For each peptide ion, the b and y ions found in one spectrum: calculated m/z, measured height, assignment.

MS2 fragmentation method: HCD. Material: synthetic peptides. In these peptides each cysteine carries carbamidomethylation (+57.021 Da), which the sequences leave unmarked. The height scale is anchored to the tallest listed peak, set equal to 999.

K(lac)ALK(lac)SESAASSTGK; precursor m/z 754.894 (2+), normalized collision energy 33
147.113 227 y1
204.134 92 y2
272.160 323 b2
385.245 314 b3
392.214 121 y4
419.201 115 y9++
479.246 74 y5
550.283 127 y6
621.320 999 y7
708.352 160 y8
837.395 106 y9
924.427 303 y10
1124.543 251 y11
1237.627 79 y12

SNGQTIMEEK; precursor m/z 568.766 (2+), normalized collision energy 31
147.113 909 y1
202.082 999 b2
259.104 673 b3
276.155 543 y2
387.162 46 b4
405.198 264 y3
525.250 20 y9++
536.238 782 y4
601.294 3 b6
649.323 526 y5
750.370 891 y6
878.429 192 y7
935.450 626 y8

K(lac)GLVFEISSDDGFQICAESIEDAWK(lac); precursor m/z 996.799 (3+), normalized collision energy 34
110.071 58 y1++
258.145 839 b2
309.186 79 b5++
371.229 772 b3
405.213 999 y2
470.297 364 b4
617.366 379 b5
734.354 72 b13++
746.408 228 b6
1034.980 54 b18++
1049.479 83 y8
1065.452 956 y18++
1078.496 193 b19++

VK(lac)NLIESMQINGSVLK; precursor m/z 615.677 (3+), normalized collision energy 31
147.113 223 y1
260.197 262 y2
300.192 475 b2
320.705 31 b5++
385.226 73 b6++
414.235 395 b3
429.756 74 y8++
446.297 51 y4
494.263 52 b8++
503.319 206 y5
527.319 759 b4
603.313 26 y11++
617.362 658 y6
640.403 296 b5
730.446 999 y7
769.445 277 b6
773.419 185 y14++
856.477 113 b7
858.504 387 y8
873.477 46 y15++
989.545 66 y9
1076.577 86 y10
1205.620 122 y11

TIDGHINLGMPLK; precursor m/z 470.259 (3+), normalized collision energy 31
147.113 663 y1
179.128 29 y3++
215.139 326 b2
260.197 182 y2
319.169 37 b6++
330.166 215 b3
357.250 999 y3
386.723 17 y7++
461.243 36 b9++
488.290 52 y4
511.794 279 y9++
524.246 67 b5
540.305 200 y10++
545.312 239 y5
597.819 883 y11++
654.361 203 y12++
658.396 179 y6
772.439 428 y7
885.523 345 y8
921.479 49 b9
1052.519 22 b10

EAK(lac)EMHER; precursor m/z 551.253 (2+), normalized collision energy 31
175.119 999 y1
201.087 217 b2
304.162 544 y2
351.155 68 y5++
401.203 232 b3
441.220 365 y3
451.213 442 y6++
464.197 96 b7++
486.732 149 y7++
572.261 522 y4
701.304 679 y5
901.420 247 y6
927.388 33 b7
972.457 79 y7

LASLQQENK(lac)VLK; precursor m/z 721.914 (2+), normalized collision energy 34
147.113 697 y1
185.128 746 b2
260.197 539 y2
272.160 772 b3
359.265 243 y3
513.303 57 b5
529.796 85 y8++
559.381 173 y4
641.362 65 b6
673.424 500 y5
802.467 605 y6
930.525 999 y7
1058.584 603 y8
1171.668 189 y9
1258.700 373 y10
1329.737 82 y11

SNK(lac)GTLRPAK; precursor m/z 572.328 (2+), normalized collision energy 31
147.113 573 y1
202.082 301 b2
218.150 84 y2
315.203 297 y3
402.198 452 b3
415.230 40 b7++
459.220 96 b4
463.756 5 b8++
471.304 165 y4
471.790 526 y8++
499.275 8 b9++
528.812 94 y9++
560.267 11 b5
584.388 168 y5
685.436 262 y6
742.457 999 y7
829.453 205 b7
926.505 25 b8
942.573 294 y8
997.543 23 b9
1056.616 6 y9